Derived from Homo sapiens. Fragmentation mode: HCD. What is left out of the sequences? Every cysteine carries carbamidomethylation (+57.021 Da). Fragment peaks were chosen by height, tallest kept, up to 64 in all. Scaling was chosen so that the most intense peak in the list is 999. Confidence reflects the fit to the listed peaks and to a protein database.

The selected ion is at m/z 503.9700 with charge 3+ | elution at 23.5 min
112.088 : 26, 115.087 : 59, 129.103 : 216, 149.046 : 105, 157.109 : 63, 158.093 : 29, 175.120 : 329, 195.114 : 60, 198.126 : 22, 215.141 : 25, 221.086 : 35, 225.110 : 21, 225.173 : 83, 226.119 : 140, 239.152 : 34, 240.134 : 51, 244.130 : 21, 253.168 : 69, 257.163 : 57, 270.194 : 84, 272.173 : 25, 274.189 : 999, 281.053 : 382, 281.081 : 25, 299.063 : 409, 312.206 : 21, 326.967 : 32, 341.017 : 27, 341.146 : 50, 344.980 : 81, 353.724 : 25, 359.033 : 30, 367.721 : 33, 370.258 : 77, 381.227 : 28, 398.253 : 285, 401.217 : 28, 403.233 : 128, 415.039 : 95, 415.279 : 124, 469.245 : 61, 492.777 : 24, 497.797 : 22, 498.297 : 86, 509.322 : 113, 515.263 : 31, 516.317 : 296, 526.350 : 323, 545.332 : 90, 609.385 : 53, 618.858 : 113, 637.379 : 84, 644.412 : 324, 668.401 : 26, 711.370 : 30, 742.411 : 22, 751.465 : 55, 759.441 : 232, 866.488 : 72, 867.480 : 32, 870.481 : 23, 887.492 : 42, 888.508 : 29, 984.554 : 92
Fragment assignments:
175.120  y1 +R
274.189  y2 +V
403.233  y3 +E
516.317  y4 +L
644.412  y5 +K
759.441  y6 +D
887.492  y7 +Q
984.554  y8 +P
492.777  y8^2
270.194  b2 +RL
398.253  b3 +Q
526.350  b4 +K
312.206  b5^2 +P
751.465  b6 +Q
866.488  b7 +D
497.797  b8^2 +K
618.858  b10^2 +LE
668.401  b11^2 +V
157.109  y1-H2O
158.093  y1-NH3
257.163  y2-NH3
742.411  y6-NH3
870.481  y7-NH3
253.168  b2-NH3
381.227  b3-NH3
509.322  b4-NH3
367.721  b6-NH3^2
545.332  b9-H2O^2
370.258  a3
498.297  precursor-NH3^3
198.126  int(PQ-CO)
226.119  int(PQ)
244.130  int(DK)
341.146  int(PQD)
469.245  int(KPQD)
711.370  int(PQDKLE)
112.088  Imm-R-NH3
Possible peptides:
#1 RLQKPQDKLEVR: 99%
Modifications: none | Elemental formula: C65H116N22O19 | Error: +6.3 ppm | Explained intensity: 67% | Source protein: Phospholipase B1, membrane-associated (PLB1, Q6P1J6) | Location: 352-363 | Measured neutral mass: 1508.888 Da